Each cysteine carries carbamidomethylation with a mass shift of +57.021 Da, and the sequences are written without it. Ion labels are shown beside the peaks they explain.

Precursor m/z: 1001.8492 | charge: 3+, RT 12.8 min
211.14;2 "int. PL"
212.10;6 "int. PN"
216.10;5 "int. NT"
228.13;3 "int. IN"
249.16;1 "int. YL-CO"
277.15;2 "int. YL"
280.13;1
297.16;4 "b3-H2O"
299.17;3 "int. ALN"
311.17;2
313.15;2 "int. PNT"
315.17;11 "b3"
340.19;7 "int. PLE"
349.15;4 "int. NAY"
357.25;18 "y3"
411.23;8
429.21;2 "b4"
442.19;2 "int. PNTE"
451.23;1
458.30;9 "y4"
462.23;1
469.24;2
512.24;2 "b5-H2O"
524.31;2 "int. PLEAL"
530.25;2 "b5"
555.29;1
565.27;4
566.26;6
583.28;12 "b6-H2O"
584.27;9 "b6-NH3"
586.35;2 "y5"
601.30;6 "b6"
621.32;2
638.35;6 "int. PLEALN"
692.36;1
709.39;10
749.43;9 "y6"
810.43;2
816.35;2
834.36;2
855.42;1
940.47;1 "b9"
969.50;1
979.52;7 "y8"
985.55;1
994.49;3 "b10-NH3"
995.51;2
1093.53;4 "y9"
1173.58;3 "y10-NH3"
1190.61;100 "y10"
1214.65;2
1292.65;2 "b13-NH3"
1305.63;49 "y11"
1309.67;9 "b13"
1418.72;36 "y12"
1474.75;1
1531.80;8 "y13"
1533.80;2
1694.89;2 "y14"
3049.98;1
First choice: NSINTAPLEALNAYLLDPNTEYQTPLK [toss-up] or NSINTAPLEALNAYLIDPNTEYQTPLK [toss-up]
The I/L forms fit the peaks equally well.
Measured neutral mass: 3002.526 Da

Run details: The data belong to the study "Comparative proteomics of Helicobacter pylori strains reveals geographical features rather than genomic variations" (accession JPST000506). Sample details: organism: Helicobacter pylori. Digestion: trypsin.